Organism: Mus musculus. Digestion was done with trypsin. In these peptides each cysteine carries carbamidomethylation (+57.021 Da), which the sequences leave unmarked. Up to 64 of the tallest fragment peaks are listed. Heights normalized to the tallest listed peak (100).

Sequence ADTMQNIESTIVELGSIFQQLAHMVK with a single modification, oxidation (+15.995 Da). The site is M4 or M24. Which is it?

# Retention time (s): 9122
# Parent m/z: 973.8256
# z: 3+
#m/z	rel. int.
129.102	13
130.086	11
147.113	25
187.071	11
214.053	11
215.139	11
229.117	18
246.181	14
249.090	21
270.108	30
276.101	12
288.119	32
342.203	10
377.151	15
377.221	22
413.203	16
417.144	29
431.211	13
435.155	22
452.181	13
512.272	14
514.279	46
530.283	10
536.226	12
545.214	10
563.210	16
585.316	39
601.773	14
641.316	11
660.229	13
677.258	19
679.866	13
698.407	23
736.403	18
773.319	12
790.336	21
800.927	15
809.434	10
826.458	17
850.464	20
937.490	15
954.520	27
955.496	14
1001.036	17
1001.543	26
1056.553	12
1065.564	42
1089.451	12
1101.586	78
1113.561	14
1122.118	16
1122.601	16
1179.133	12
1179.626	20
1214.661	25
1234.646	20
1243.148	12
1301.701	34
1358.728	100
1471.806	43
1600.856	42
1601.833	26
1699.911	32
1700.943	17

The peptide is ADTM[Oxidation]QNIESTIVELGSIFQQLAHMVK, with the modification on M4. Judged by y4 at 514.279, y9 at 1101.586 and y12 at 1358.728, the fit is to M4 and not to M24.

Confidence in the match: 0.99
Labelled peaks: {"y1-H2O": 129.10, "y1-NH3": 130.09, "y1": 147.11, "b2": 187.07, "int(TI)": 215.14, "int(VE)": 229.12, "y2": 246.18, "int(TM[Oxidation])": 249.09, "b3-H2O": 270.11, "int(M[Oxidation]Q)": 276.10, "b3": 288.12, "int(IVE)": 342.20, "int(TM[Oxidation]Q)": 377.15, "y3": 377.22, "b4-H2O": 417.14, "int(IEST)": 431.21, "b4": 435.16, "y4": 514.28, "b5": 563.21, "y5": 585.32, "b6-NH3": 660.23, "b6": 677.26, "y12(2+)": 679.87, "y6": 698.41, "y13(2+)": 736.40, "b7-NH3": 773.32, "b7": 790.34, "y14(2+)": 800.93, "y7-NH3": 809.43, "y7": 826.46, "y15(2+)": 850.46, "y8-NH3": 937.49, "y8": 954.52, "y18(2+)": 1001.04, "y18(2+) M+1": 1001.54, "y19-H2O(2+)": 1056.55, "y19(2+)": 1065.56, "b10-H2O": 1089.45, "y9": 1101.59, "y20(2+)": 1122.12, "y21(2+)": 1179.13, "y21(2+) M+1": 1179.63, "y10": 1214.66, "y22-NH3(2+)": 1234.65, "y22(2+)": 1243.15, "y11": 1301.70, "y12": 1358.73, "y13": 1471.81, "y14": 1600.86, "y15": 1699.91}